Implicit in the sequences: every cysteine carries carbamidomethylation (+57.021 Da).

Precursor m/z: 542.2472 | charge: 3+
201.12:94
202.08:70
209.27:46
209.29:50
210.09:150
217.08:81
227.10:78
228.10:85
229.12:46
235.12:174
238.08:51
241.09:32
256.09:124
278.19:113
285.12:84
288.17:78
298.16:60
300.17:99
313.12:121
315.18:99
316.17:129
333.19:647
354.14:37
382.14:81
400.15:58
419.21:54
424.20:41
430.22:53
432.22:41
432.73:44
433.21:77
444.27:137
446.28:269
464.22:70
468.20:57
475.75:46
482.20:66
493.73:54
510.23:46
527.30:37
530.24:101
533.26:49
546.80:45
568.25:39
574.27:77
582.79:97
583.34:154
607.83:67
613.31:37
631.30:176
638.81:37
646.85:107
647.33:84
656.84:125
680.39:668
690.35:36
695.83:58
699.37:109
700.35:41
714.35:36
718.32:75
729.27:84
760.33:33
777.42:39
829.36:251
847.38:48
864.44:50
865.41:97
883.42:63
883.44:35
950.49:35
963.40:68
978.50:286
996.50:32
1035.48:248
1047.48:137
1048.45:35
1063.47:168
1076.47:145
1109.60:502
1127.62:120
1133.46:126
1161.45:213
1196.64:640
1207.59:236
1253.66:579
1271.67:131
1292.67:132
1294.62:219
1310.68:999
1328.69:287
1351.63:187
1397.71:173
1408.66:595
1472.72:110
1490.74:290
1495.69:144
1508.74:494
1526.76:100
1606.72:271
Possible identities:
1) ESGGSGFRS[Phospho]PHLWK [55%]
2) ES[Phospho]GGSGFRSPHLWK [40%]
Protein: Tyrosine-protein kinase ABL1 (ABL1, P00519) | Species: Homo sapiens | Precursor neutral mass: 1623.720 Da
Fragment ions under the best match: 333.19 y2 +WK, 446.28 y3 +L, 583.34 y4 +H, 680.39 y5 +P, 847.38 y6 +S[Phospho], 424.20 y6++, 1207.59 y9 +GFR, 1294.62 y10 +S, 1351.63 y11 +G, 1408.66 y12 +G, 1495.69 y13 +S, 217.08 b2 +ES, 315.18 y2-H2O, 316.17 y2-NH3, 1109.60 y9-H3PO4, 1196.64 y10-H3PO4, 638.81 y10-H2O++, 1253.66 y11-H3PO4, 1310.68 y12-H3PO4, 695.83 y12-H2O++, 1397.71 y13-H3PO4, 699.37 y13-H3PO4++, 256.09 b3-H2O, 313.12 b4-H2O, 400.15 b5-H2O, 760.33 b8-H2O, 1161.45 b11-H2O, 202.08 int SGG, 235.12 int PH, 300.17 int LW

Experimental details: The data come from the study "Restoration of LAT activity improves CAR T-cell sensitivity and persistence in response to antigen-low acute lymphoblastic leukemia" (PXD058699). Sample source (organism): Homo sapiens. Peptides were generated by digestion with trypsin. Spectrometer: Q Exactive HF-X. Fragment m/z values are singly charged equivalents where a charge could be assigned, and as recorded otherwise.